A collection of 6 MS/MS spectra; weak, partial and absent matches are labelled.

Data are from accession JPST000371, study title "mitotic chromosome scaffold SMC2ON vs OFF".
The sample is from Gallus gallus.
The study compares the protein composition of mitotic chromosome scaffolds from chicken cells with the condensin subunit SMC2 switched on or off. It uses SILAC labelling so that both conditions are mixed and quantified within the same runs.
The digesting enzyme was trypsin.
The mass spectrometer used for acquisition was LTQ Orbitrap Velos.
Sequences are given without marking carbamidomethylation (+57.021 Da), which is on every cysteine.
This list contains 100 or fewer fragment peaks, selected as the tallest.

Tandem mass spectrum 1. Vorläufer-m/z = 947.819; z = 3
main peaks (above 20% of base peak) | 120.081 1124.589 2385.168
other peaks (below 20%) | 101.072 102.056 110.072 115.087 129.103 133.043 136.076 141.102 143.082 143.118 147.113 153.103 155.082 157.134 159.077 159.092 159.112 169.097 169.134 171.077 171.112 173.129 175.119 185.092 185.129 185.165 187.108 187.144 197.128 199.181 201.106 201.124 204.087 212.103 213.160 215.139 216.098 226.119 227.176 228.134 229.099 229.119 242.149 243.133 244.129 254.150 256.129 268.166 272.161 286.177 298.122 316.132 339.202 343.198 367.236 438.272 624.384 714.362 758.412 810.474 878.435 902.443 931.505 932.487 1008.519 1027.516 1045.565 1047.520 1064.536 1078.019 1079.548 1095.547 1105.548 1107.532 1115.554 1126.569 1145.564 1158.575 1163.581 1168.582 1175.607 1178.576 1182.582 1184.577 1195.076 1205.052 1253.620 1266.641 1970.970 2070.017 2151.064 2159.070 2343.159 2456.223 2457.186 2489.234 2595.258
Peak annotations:
y1	175.119
y18	1970.970
y22	2385.168
y23	2456.223
b2	185.129
b3	286.177
y22-NH3 2+	1184.577
b3-H2O	268.166
b4-H2O	367.236
b5-H2O	438.272
a2	157.134
int. ATV-H2O	254.150
int. ATV	272.161
int. PMS-H2O	298.122
int. PMS	316.132
int. ATVA	343.198
Imm-F	120.081
Imm-C(cam)	133.043
Imm-Y	136.076
Call: LATVAPMSVYACLGSDAAAIRDAFLTR isolated at M+1
Estimated confidence: fairly confident, 90%
Other contenders: none found
Neutral mass: 2840.435 Da (M+1 peak)

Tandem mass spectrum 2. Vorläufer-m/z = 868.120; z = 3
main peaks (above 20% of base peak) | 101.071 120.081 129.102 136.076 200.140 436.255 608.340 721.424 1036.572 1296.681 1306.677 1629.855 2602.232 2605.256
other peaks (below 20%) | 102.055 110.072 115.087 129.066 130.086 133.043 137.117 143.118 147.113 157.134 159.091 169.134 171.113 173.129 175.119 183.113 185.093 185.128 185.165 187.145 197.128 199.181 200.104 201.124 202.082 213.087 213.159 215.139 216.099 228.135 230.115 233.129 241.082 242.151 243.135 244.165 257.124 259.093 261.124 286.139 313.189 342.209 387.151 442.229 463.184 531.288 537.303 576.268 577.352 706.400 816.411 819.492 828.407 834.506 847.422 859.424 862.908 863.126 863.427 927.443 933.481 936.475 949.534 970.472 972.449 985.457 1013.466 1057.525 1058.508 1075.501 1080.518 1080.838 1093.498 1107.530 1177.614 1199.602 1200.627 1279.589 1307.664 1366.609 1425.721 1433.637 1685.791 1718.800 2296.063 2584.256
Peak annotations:
y1	185.128
y4	436.255
y5	537.303
y6	608.340
y7	721.424
y8	834.506
y9	949.534
y10	1036.572
y12	1296.681
y13	1425.721
b5	577.352
b6	706.400
b7	819.492
b10	1177.614
b11	1306.677
b22-H2O 2+	1200.627
int. QAI	313.189
int. QEE	387.151
int. QAIE	442.229
int. PYSD	463.184
int. PYSDI	576.268
Imm-Q	101.071
Imm-E	102.055
Imm-Y	136.076
Call: K(+8.01)QQAIELTQEEPYSDIIATPGPR(+10.01)
Estimated confidence: confident, 99%
Other contenders: none found
Neutral mass: 2601.338 Da

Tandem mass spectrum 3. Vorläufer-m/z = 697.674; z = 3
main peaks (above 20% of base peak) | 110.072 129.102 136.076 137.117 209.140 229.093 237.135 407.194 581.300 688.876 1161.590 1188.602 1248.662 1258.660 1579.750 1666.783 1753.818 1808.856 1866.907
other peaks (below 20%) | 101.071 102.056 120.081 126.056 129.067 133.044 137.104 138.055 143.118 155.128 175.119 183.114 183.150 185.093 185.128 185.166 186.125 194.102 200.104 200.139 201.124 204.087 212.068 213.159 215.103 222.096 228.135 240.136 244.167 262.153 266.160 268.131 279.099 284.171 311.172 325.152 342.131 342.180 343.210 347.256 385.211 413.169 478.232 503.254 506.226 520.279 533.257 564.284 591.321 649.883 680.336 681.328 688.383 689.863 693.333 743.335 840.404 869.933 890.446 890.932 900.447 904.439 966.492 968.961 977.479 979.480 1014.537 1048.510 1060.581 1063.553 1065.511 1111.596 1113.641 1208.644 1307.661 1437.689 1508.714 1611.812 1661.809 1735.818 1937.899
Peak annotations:
y1	155.128
y2	284.171
y8	1065.511
y8 2+	533.257
b2	200.104
b6	743.335
b11	1307.661
b15 2+	904.439
b16 2+	968.961
y1-H2O	137.117
y2-H2O	266.160
y13-H2O	1611.812
b14-NH3	1661.809
Imm-Q	101.071
Imm-E	102.056
Imm-F	120.081
Call: AQFDR(+10.01)DLLGR(+10.01)DEQNEEK(+8.01)
Estimated confidence: doubtful, 25%
Other contenders: other - leaning, 75%
Neutral mass: 2090.000 Da

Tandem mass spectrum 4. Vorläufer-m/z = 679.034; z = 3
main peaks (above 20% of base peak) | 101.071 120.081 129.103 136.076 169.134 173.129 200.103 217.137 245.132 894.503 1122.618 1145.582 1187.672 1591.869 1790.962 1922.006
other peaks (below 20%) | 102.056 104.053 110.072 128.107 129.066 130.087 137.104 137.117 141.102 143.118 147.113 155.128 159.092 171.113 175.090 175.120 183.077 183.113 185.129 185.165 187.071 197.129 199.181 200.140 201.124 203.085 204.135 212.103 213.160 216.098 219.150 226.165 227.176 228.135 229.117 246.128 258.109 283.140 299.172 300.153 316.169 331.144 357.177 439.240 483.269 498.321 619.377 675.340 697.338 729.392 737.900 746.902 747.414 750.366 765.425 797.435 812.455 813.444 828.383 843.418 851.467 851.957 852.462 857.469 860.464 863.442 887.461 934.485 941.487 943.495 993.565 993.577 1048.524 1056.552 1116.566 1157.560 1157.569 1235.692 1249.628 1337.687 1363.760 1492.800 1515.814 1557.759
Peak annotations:
y1	155.128
y2	226.165
y4	483.269
y5	619.377
y7	894.503
y8	993.565
y9	1122.618
y10	1235.692
y11	1363.760
y12	1492.800
y12 2+	746.902
y13	1591.869
y14 2+	860.464
y15	1790.962
y16	1922.006
b2	245.132
b3	316.169
y1-H2O	137.117
y7-NH3 2+	439.240
y12-H2O 2+	737.900
y14-H2O 2+	851.467
y14-NH3 2+	851.957
y15-NH3 2+	887.461
a2	217.137
int. AQV	299.172
int. MAQ	331.144
int. QVE	357.177
Imm-Q	101.071
Imm-E	102.056
Imm-M	104.053
Imm-F	120.081
y14-NH3 2+ M+1	852.462
Call: LMAQVEQLEVFQK(+8.01)EQAK(+8.01)
Estimated confidence: confident, 99%
Other contenders: none found
Neutral mass: 2034.080 Da

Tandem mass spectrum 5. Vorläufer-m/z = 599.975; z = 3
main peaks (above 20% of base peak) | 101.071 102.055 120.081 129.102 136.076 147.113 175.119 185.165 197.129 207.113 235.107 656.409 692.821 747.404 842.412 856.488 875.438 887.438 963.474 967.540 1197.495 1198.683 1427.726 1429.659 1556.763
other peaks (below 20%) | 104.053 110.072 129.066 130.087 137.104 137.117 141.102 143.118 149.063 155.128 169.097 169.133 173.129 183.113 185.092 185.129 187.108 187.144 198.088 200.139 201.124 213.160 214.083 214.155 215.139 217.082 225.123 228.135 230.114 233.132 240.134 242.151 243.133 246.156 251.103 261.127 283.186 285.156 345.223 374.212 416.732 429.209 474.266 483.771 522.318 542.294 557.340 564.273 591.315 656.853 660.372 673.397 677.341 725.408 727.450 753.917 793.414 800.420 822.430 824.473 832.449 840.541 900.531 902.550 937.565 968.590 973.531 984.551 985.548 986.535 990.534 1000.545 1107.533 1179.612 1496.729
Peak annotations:
y1	155.128
y2	283.186
y7	875.438
y11 2+	656.853
y12	1427.726
y13	1556.763
b2	242.151
y1-H2O	137.117
b2-NH3	225.123
b10-H2O	1107.533
b12-H2O 2+	692.821
a1	101.071
a2	214.155
Imm-E	102.055
Imm-Y	136.076
Call: QLEDGR(+10.01)TLSDYNIQK(+8.01)
Estimated confidence: tentative, 45%
Other contenders: other - tentative, 55%
Neutral mass: 1796.903 Da

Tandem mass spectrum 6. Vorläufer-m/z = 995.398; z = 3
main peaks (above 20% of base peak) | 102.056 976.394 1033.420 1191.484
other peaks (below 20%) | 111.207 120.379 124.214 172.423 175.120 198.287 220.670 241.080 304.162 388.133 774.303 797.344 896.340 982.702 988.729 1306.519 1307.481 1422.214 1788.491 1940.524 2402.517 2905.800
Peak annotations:
y1	175.120
y2	304.162
y8	976.394
y9	1033.420
y11	1191.484
y12	1306.519
b12 2+	774.303
b14 2+	896.340
a1	102.056
prec-H2O 3+	988.729
int. EEE	388.133
Call: EKEKEEEEEEEEEDGTGGDQDQEER isolated at M+2
Estimated confidence: fairly confident, 90%
Other contenders: none found
Neutral mass: 2983.172 Da (M+2 peak)